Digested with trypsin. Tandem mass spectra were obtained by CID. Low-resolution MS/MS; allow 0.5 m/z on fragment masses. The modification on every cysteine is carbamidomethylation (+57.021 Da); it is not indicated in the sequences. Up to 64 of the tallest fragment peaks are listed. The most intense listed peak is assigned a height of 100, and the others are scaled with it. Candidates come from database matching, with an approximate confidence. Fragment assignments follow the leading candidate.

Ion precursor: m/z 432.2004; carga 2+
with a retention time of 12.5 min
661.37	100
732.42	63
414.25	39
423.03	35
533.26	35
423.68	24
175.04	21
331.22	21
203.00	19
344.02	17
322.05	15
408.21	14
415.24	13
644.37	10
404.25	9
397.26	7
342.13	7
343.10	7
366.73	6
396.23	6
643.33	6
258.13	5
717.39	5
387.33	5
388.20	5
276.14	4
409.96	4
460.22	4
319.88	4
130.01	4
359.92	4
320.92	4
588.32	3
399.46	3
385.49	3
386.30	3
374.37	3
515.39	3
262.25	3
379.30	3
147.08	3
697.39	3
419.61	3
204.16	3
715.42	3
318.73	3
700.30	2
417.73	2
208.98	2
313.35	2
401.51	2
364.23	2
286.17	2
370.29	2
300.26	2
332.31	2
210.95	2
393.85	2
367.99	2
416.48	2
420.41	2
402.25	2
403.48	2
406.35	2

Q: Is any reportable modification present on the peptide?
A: No, none to report.

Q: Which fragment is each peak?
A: 147.08 y1, 175.04 a2, 203.00 b2, 276.14 y2, 331.22 b3, 404.25 y3, 423.03 p-H2O++, 460.22 b4, 515.39 y4-H2O, 533.26 y4, 588.32 b5, 643.33 y5-H2O, 644.37 y5-NH3, 661.37 y5, 700.30 b6-NH3, 715.42 y6-NH3, 717.39 b6, 732.42 y6

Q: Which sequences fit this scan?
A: MAQEQEK
Confidence: 0.99
Alternative assignments: n/a

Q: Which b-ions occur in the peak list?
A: b2, b3, b4, b5 and b6.

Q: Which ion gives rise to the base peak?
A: m/z 661.37 is identified as y5, representing the last 5 residues (QEQEK), charge 1+.